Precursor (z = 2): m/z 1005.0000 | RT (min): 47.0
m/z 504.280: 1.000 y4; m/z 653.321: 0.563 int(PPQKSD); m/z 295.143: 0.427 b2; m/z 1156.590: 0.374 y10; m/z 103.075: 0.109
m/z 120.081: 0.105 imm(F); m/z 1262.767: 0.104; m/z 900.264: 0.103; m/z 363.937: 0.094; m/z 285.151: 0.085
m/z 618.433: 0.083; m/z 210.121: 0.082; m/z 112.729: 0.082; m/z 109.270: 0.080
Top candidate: FFIVAC[+57.0215]DPPQKSDPPYK
Match probability: 60%
Neutral mass: 2007.985 Da

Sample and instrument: The analysed material came from Homo sapiens. Digestion protease: trypsin. Acquisition instrument: Q Exactive HF.